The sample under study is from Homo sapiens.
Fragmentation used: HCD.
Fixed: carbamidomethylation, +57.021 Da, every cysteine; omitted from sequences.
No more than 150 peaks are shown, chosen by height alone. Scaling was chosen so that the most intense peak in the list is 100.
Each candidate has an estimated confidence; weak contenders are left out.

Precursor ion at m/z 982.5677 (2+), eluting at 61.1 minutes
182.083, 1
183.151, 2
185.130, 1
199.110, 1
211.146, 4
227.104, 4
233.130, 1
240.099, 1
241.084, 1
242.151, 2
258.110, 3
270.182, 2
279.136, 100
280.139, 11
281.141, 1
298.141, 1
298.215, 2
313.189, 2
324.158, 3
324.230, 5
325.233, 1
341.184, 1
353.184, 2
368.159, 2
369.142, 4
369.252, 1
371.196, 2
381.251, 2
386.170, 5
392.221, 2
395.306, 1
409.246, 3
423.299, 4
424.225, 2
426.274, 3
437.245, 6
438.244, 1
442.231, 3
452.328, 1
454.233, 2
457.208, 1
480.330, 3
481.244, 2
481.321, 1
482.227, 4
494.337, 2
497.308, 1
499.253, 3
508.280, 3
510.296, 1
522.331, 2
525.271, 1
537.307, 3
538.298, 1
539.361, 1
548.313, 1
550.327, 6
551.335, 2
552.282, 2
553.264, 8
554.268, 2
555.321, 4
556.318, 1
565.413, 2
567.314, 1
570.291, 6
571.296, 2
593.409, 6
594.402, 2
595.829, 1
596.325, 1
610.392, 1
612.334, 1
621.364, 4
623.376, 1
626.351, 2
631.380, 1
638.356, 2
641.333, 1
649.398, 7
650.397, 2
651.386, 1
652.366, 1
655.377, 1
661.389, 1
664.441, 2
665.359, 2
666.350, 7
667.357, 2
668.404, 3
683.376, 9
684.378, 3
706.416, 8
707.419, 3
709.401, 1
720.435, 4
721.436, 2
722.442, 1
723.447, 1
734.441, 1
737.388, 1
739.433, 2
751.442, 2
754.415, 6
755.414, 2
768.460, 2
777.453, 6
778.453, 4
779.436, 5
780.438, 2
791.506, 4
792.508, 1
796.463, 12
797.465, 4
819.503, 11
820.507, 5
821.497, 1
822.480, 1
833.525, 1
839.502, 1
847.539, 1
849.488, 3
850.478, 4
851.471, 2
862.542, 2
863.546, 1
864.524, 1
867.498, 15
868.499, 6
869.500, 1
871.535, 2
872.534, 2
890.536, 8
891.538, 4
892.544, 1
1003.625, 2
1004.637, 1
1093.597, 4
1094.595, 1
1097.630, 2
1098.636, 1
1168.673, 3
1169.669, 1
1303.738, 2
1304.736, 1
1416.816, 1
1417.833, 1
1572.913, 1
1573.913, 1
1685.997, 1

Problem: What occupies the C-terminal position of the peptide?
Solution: Tyrosine, Y.

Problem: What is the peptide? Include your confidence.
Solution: QEQIALLAPEPLLVGLPY
How sure: high, 99%

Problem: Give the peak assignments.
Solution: 182.083 [y1]; 279.136 [y2]; 392.221 [y3]; 548.313 [y5]; 871.535 [y8]; 1097.630 [y10]; 1168.673 [y11]; 258.110 [b2]; 386.170 [b3]; 499.253 [b4]; 570.291 [b5]; 683.376 [b6]; 796.463 [b7]; 867.498 [b8]; 1093.597 [b10]; 1303.738 [b12]; 1416.816 [b13]; 1572.913 [b15]; 1685.997 [b16]; 240.099 [b2-H2O]; 241.084 [b2-NH3]; 368.159 [b3-H2O]; 369.142 [b3-NH3]; 481.244 [b4-H2O]; 482.227 [b4-NH3]; 552.282 [b5-H2O]; 553.264 [b5-NH3]; 666.350 [b6-NH3]; 779.436 [b7-NH3]; 849.488 [b8-H2O]; 850.478 [b8-NH3]; 839.502 [a8]; 183.151 [int(PL-CO)]; 185.130 [int(IA)]; 199.110 [int(PE-CO)]; 211.146 [int(PL)]; 227.104 [int(PE)]; 242.151 [int(QI)]; 270.182 [int(LVG)]; 298.141 [int(APE)]; 298.215 [int(IAL)]; 313.189 [int(QIA)]; 324.158 [int(PEP)]; 324.230 [int(PLL)]; 353.184 [int(EQI-H2O)]; 369.252 [int(ALLA)]; 371.196 [int(EQI)]; 423.299 [int(PLLV)]; 426.274 [int(QIAL)]; 437.245 [int(PEPL)]; 442.231 [int(EQIA)]; 550.327 [int(PEPLL)]; 593.409 [int(PLLVGL)]; 649.398 [int(PEPLLV)]; 280.139 [y2 isotope]; 281.141 [y2 2nd isotope]; 325.233 [int(PLL) isotope]; 438.244 [int(PEPL) isotope]; 551.335 [int(PEPLL) isotope]; 554.268 [b5-NH3 isotope]; 571.296 [b5 isotope]; 650.397 [int(PEPLLV) isotope]; 667.357 [b6-NH3 isotope]; 684.378 [b6 isotope]; 780.438 [b7-NH3 isotope]; 797.465 [b7 isotope]; 868.499 [b8 isotope]; 869.500 [b8 2nd isotope]; 1094.595 [b10 isotope]; 1098.636 [y10 isotope]; 1169.669 [y11 isotope]; 1304.736 [b12 isotope]; 1573.913 [b15 isotope]

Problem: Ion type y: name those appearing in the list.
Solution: y1, y2, y3, y5, y8, y10 and y11.

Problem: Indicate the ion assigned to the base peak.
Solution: m/z 279.136: y2, the last 2 residues (PY), charge 1+.